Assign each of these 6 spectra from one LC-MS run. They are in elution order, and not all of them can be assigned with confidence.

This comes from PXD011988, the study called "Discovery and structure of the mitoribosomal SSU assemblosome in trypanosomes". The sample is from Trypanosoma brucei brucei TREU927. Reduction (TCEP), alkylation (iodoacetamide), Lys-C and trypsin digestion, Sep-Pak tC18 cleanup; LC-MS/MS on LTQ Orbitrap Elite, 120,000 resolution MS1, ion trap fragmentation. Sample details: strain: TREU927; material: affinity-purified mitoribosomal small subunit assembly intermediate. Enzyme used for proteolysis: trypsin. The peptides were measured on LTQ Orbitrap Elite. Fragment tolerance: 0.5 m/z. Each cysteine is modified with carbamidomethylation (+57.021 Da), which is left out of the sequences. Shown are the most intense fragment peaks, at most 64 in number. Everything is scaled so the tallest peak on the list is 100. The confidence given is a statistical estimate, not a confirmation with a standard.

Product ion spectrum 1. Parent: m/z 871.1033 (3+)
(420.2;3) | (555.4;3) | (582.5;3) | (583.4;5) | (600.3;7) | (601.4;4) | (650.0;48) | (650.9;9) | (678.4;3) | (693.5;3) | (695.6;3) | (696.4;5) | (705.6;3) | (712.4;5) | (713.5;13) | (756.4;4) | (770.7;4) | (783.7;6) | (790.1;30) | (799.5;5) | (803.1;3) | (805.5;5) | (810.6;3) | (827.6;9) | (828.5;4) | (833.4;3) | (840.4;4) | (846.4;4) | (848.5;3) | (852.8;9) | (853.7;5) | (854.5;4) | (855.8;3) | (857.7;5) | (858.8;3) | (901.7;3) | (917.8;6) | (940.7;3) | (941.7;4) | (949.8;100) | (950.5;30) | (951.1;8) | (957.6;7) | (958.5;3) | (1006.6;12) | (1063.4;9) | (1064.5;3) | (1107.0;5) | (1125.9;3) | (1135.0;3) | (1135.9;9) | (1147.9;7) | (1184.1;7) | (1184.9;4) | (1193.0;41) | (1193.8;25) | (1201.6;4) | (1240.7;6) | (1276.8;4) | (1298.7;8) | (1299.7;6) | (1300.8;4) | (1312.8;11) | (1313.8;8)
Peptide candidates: no reliable match

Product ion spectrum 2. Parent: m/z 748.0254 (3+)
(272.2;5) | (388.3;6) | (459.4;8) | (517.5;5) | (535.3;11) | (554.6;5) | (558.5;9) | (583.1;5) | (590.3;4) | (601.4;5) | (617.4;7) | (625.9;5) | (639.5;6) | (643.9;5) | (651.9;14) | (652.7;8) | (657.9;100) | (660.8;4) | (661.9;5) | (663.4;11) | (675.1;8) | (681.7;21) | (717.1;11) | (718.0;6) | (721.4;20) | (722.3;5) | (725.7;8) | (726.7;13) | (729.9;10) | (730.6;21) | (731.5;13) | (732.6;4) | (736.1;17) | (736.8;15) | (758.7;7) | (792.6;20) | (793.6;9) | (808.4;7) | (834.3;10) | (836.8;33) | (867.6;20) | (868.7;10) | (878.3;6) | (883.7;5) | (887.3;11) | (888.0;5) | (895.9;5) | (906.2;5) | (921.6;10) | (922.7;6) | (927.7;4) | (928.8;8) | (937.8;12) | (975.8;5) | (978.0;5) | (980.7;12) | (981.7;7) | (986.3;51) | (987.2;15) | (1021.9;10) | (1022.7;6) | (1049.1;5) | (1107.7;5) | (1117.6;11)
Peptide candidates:
1) EAAPTTGVEGEAWEAYVALQK plus a sodium ion in place of a proton (+21.982 Da), site not determined (confidence 90%)
Fragment annotation:
(272.2;5) b3 | (388.3;6) y3 | (459.4;8) y4 | (517.5;5) unknown | (535.3;11) unknown | (554.6;5) unknown | (558.5;9) y5 | (583.1;5) unknown | (590.3;4) unknown | (601.4;5) unknown | (617.4;7) unknown | (625.9;5) unknown | (639.5;6) unknown | (643.9;5) unknown | (651.9;14) unknown | (652.7;8) unknown | (657.9;100) unknown | (660.8;4) unknown | (661.9;5) unknown | (663.4;11) unknown | (675.1;8) unknown | (681.7;21) unknown | (717.1;11) b14-H2O^2 | (718.0;6) unknown | (721.4;20) y6 | (722.3;5) y6 13C | (725.7;8) b14^2 | (726.7;13) unknown | (729.9;10) unknown | (730.6;21) unknown | (731.5;13) unknown | (732.6;4) unknown | (736.1;17) unknown | (736.8;15) unknown | (758.7;7) y13^2 | (792.6;20) y7 | (793.6;9) y7 13C | (808.4;7) unknown | (834.3;10) unknown | (836.8;33) y15^2 | (867.6;20) unknown | (868.7;10) unknown | (878.3;6) unknown | (883.7;5) unknown | (887.3;11) y16^2 | (888.0;5) unknown | (895.9;5) unknown | (906.2;5) unknown | (921.6;10) y8 | (922.7;6) y8 13C | (927.7;4) unknown | (928.8;8) unknown | (937.8;12) y17^2 | (975.8;5) unknown | (978.0;5) unknown | (980.7;12) unknown | (981.7;7) unknown | (986.3;51) y18^2 | (987.2;15) unknown | (1021.9;10) y19^2 | (1022.7;6) unknown | (1049.1;5) unknown | (1107.7;5) y9 | (1117.6;11) b12-H2O

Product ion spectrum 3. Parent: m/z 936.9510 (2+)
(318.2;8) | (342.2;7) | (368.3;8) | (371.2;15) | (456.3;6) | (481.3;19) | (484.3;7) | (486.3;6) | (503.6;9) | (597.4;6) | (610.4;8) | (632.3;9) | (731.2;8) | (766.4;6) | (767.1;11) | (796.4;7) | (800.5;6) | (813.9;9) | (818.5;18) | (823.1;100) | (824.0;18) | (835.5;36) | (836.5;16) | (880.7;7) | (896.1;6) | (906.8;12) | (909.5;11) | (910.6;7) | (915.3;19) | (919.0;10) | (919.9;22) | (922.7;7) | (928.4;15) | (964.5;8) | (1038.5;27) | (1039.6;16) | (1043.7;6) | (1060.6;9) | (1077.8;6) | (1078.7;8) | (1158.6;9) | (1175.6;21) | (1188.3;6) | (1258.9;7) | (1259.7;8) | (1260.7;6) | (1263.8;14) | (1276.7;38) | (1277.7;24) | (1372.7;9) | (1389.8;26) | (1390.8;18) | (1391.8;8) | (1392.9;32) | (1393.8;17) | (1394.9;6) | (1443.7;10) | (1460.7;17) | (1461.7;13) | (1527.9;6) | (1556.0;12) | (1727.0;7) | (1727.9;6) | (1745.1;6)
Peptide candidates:
1) IDIAALTDELWEYGNK with a sodium ion in place of a proton (+21.982 Da) (unlocalised) (confidence 90%)
Fragment annotation:
(318.2;8) y3 | (342.2;7) b3 | (368.3;8) unknown | (371.2;15) unknown | (456.3;6) a5 | (481.3;19) y4 | (484.3;7) b5 | (486.3;6) unknown | (503.6;9) unknown | (597.4;6) b6 | (610.4;8) y5 | (632.3;9) unknown | (731.2;8) y12^2 | (766.4;6) y13^2 | (767.1;11) unknown | (796.4;7) y6 | (800.5;6) unknown | (813.9;9) unknown | (818.5;18) unknown | (823.1;100) y14^2 | (824.0;18) unknown | (835.5;36) b8 | (836.5;16) b8 13C | (880.7;7) y15^2 | (896.1;6) unknown | (906.8;12) unknown | (909.5;11) y7 | (910.6;7) y7 13C | (915.3;19) unknown | (919.0;10) unknown | (919.9;22) unknown | (922.7;7) unknown | (928.4;15) unknown | (964.5;8) b9 | (1038.5;27) y8 | (1039.6;16) y8 13C | (1043.7;6) unknown | (1060.6;9) unknown | (1077.8;6) b10 | (1078.7;8) unknown | (1158.6;9) y9-NH3 | (1175.6;21) y9 | (1188.3;6) unknown | (1258.9;7) unknown | (1259.7;8) y10-NH3 | (1260.7;6) y10-NH3 13C | (1263.8;14) b11 | (1276.7;38) y10 | (1277.7;24) y10 13C | (1372.7;9) y11-NH3 | (1389.8;26) y11 | (1390.8;18) y11 13C | (1391.8;8) unknown | (1392.9;32) b12 | (1393.8;17) b12 13C | (1394.9;6) unknown | (1443.7;10) y12-NH3 | (1460.7;17) y12 | (1461.7;13) y12 13C | (1527.9;6) unknown | (1556.0;12) unknown | (1727.0;7) b15 | (1727.9;6) b15 13C | (1745.1;6) unknown

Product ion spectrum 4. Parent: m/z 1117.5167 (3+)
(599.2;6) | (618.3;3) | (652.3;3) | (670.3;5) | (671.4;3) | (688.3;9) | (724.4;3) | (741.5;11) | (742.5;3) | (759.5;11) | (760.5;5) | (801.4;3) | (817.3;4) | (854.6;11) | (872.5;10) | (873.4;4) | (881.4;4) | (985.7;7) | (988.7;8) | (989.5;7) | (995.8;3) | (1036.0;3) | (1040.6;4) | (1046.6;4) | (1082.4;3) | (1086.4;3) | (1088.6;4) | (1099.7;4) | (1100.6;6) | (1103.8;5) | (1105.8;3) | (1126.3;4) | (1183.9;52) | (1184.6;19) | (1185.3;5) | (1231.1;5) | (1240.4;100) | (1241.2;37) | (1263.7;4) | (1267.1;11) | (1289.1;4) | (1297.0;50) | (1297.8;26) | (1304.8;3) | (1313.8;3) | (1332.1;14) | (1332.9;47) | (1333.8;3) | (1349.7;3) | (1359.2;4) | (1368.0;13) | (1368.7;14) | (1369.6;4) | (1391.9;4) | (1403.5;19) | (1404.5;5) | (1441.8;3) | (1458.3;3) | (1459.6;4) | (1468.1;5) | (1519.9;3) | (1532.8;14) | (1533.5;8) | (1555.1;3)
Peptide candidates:
1) TWEEAAAILDCTVEELQQCN(+0.98)GHAALTYQK (confidence 55%)
2) TWEEAAAILDCTVEELQQCNGHAALTYQ(+0.98)K (confidence 15%)
Too few site-determining ions to place the modification firmly.
Fragment annotation, assuming the first:
(599.2;6) unknown | (618.3;3) unknown | (652.3;3) unknown | (670.3;5) unknown | (671.4;3) unknown | (688.3;9) b6 | (724.4;3) unknown | (741.5;11) b7-H2O | (742.5;3) b7-H2O 13C | (759.5;11) b7 | (760.5;5) unknown | (801.4;3) unknown | (817.3;4) unknown | (854.6;11) b8-H2O | (872.5;10) b8 | (873.4;4) b8 13C | (881.4;4) unknown | (985.7;7) b9 | (988.7;8) y9 | (989.5;7) unknown | (995.8;3) unknown | (1036.0;3) unknown | (1040.6;4) unknown | (1046.6;4) unknown | (1082.4;3) unknown | (1086.4;3) unknown | (1088.6;4) unknown | (1099.7;4) unknown | (1100.6;6) b10 | (1103.8;5) unknown | (1105.8;3) unknown | (1126.3;4) y19^2 | (1183.9;52) y20^2 | (1184.6;19) unknown | (1185.3;5) unknown | (1231.1;5) unknown | (1240.4;100) y21^2 | (1241.2;37) unknown | (1263.7;4) y11 | (1267.1;11) unknown | (1289.1;4) unknown | (1297.0;50) y22^2 | (1297.8;26) unknown | (1304.8;3) unknown | (1313.8;3) unknown | (1332.1;14) y23^2 | (1332.9;47) unknown | (1333.8;3) unknown | (1349.7;3) unknown | (1359.2;4) unknown | (1368.0;13) y24^2 | (1368.7;14) unknown | (1369.6;4) unknown | (1391.9;4) unknown | (1403.5;19) y25^2 | (1404.5;5) unknown | (1441.8;3) unknown | (1458.3;3) unknown | (1459.6;4) unknown | (1468.1;5) unknown | (1519.9;3) y13 | (1532.8;14) unknown | (1533.5;8) unknown | (1555.1;3) unknown

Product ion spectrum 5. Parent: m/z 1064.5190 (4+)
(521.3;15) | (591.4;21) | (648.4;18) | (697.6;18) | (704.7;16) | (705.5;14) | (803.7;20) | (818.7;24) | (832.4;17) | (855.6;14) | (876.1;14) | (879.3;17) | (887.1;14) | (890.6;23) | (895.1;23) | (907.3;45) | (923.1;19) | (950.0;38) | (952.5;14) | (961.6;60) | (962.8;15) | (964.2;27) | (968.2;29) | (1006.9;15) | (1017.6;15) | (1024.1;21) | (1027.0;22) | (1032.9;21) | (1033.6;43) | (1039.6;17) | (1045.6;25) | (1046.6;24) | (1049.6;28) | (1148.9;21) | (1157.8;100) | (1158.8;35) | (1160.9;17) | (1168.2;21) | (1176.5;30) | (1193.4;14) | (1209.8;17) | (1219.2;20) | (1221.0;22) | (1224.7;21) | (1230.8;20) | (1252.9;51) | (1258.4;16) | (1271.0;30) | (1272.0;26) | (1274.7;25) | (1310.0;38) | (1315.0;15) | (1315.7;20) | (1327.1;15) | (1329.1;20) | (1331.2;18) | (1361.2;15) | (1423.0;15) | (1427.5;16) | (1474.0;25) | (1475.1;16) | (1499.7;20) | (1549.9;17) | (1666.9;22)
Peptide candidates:
1) EANHLNGTCICFGQVADGLDVVQEIEQVPIDPSGFPSLK with an M+1 precursor (confidence 60%)
2) EANHLN(+0.98)GTCICFGQVADGLDVVQEIEQVPIDPSGFPSLK (confidence 25%)
A deamidated peptide is hard to tell from a heavier isotope of the unmodified one.
Fragment annotation, assuming the first:
(521.3;15) unknown | (591.4;21) y5 | (648.4;18) y6 | (697.6;18) unknown | (704.7;16) unknown | (705.5;14) unknown | (803.7;20) unknown | (818.7;24) unknown | (832.4;17) y8 | (855.6;14) unknown | (876.1;14) unknown | (879.3;17) unknown | (887.1;14) b16^2 | (890.6;23) unknown | (895.1;23) unknown | (907.3;45) unknown | (923.1;19) unknown | (950.0;38) unknown | (952.5;14) unknown | (961.6;60) unknown | (962.8;15) unknown | (964.2;27) unknown | (968.2;29) unknown | (1006.9;15) unknown | (1017.6;15) unknown | (1024.1;21) unknown | (1027.0;22) unknown | (1032.9;21) unknown | (1033.6;43) unknown | (1039.6;17) unknown | (1045.6;25) unknown | (1046.6;24) unknown | (1049.6;28) unknown | (1148.9;21) unknown | (1157.8;100) y11 | (1158.8;35) y11 13C | (1160.9;17) unknown | (1168.2;21) unknown | (1176.5;30) unknown | (1193.4;14) unknown | (1209.8;17) unknown | (1219.2;20) unknown | (1221.0;22) unknown | (1224.7;21) unknown | (1230.8;20) unknown | (1252.9;51) unknown | (1258.4;16) unknown | (1271.0;30) unknown | (1272.0;26) unknown | (1274.7;25) unknown | (1310.0;38) unknown | (1315.0;15) b24^2 | (1315.7;20) unknown | (1327.1;15) y25^2 | (1329.1;20) unknown | (1331.2;18) unknown | (1361.2;15) unknown | (1423.0;15) unknown | (1427.5;16) unknown | (1474.0;25) unknown | (1475.1;16) unknown | (1499.7;20) b27^2 | (1549.9;17) unknown | (1666.9;22) unknown

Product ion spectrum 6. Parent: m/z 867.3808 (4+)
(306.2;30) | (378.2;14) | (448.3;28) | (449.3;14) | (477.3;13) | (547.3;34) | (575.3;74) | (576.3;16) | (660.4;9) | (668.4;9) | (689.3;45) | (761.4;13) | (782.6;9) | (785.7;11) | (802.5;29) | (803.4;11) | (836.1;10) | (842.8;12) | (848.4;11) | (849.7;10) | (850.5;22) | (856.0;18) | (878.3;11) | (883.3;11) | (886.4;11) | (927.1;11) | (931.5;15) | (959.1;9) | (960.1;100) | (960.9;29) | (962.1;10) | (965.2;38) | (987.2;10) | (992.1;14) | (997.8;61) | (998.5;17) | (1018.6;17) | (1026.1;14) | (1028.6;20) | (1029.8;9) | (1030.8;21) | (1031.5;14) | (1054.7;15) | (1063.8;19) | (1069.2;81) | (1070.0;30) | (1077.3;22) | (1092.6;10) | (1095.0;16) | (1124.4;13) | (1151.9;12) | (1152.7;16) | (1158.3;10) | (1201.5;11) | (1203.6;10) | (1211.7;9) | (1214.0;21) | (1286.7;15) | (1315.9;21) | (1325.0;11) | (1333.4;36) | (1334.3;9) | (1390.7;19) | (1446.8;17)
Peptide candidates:
1) VYDVLSENDDMFIWLCHTAMSVLNPGDMR with a potassium ion in place of a proton (+37.956 Da); the site is not settled (confidence 40%)
Fragment annotation:
(306.2;30) y2 | (378.2;14) b3 | (448.3;28) unknown | (449.3;14) unknown | (477.3;13) b4 | (547.3;34) unknown | (575.3;74) y5 | (576.3;16) y5 13C | (660.4;9) unknown | (668.4;9) unknown | (689.3;45) y6 | (761.4;13) unknown | (782.6;9) unknown | (785.7;11) unknown | (802.5;29) y7 | (803.4;11) y7 13C | (836.1;10) unknown | (842.8;12) unknown | (848.4;11) unknown | (849.7;10) unknown | (850.5;22) unknown | (856.0;18) unknown | (878.3;11) unknown | (883.3;11) b14^2 or y8-H2O | (886.4;11) unknown | (927.1;11) unknown | (931.5;15) unknown | (959.1;9) unknown | (960.1;100) y24^3 | (960.9;29) unknown | (962.1;10) unknown | (965.2;38) unknown | (987.2;10) unknown | (992.1;14) unknown | (997.8;61) y25^3 | (998.5;17) unknown | (1018.6;17) unknown | (1026.1;14) unknown | (1028.6;20) unknown | (1029.8;9) unknown | (1030.8;21) y26^3 | (1031.5;14) unknown | (1054.7;15) unknown | (1063.8;19) unknown | (1069.2;81) y27^3 | (1070.0;30) unknown | (1077.3;22) unknown | (1092.6;10) unknown | (1095.0;16) unknown | (1124.4;13) unknown | (1151.9;12) unknown | (1152.7;16) unknown | (1158.3;10) unknown | (1201.5;11) unknown | (1203.6;10) unknown | (1211.7;9) unknown | (1214.0;21) unknown | (1286.7;15) unknown | (1315.9;21) unknown | (1325.0;11) unknown | (1333.4;36) b22^2 | (1334.3;9) unknown | (1390.7;19) unknown | (1446.8;17) b24^2